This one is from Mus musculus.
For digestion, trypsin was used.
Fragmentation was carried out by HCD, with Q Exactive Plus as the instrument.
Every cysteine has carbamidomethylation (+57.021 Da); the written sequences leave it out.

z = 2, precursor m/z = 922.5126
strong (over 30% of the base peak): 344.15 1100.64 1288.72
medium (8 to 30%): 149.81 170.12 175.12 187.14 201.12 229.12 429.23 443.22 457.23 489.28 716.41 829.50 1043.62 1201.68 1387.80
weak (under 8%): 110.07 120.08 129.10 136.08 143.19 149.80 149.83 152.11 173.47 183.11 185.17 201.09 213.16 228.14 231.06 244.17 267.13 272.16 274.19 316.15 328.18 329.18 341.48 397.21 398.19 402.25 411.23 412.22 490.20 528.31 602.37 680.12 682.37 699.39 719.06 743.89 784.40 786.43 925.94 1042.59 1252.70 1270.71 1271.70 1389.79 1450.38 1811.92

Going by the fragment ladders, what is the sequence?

The neutral mass of the precursor (m/z 922.5126, 2+) is 1843.011 Da.

In the y series, reading runs from the C-terminus and begins at water plus a proton (19.018):
y1 175.12: +156.10 = R
y2 274.19: +99.07 = V
y3 402.25: +128.06 = Q
y4 489.28: +87.03 = S
y5 602.37: +113.09 = L/I
y6 716.41: +114.04 = N
y7 829.50: +113.09 = L/I
y? 1043.62: +214.12 = a gap (could be L/I + T, in either order)
y? 1100.64: +57.02 = G
y? 1201.68: +101.04 = T
y? 1288.72: +87.04 = S
y? 1387.80: +99.08 = V
Taking the last y ion from MH+ leaves 456.22 = unidentified residues

b series, reading in from the N-terminus, initial value a proton (1.007):
b2 229.12: +228.11 = a gap (could be D + L/I, or E + V, or M + P, in either order)
b3 344.15: +115.03 = D
b4 457.23: +113.08 = L/I

Sequence with mass gaps: <228.11>DLVSTG<214.12>LNLSQVR. I and L are not distinguished.

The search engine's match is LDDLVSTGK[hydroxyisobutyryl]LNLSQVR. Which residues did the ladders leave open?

Gap 228.11 -> LD (228.111)
Gap 214.12 -> K[hydroxyisobutyryl] (214.132)
The peptide's calculated mass is 1843.005 Da.

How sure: high
Marked peaks:
| m/z | ion |
|---|---|
| 175.12 | y1 |
| 274.19 | y2 |
| 402.25 | y3 |
| 489.28 | y4 |
| 602.37 | y5 |
| 716.41 | y6 |
| 829.50 | y7 |
| 1043.62 | y8 |
| 1100.64 | y9 |
| 1201.68 | y10 |
| 1288.72 | y11 |
| 1387.80 | y12 |
| 229.12 | b2 |
| 344.15 | b3 |
| 457.23 | b4 |
| 699.39 | y6-NH3 |
| 1270.71 | y11-H2O |
| 1271.70 | y11-NH3 |
| 201.12 | a2 |
| 316.15 | a3 |
| 429.23 | a4 |
| 185.17 | int(LV-CO) |
| 213.16 | int(LV) |
| 228.14 | int(LN) |
| 231.06 | int(DD) |
| 244.17 | int(GK[hydroxyisobutyryl]-CO) |
| 272.16 | int(GK[hydroxyisobutyryl]) |
| 329.18 | int(LSQ) |
| 443.22 | int(DDLV) |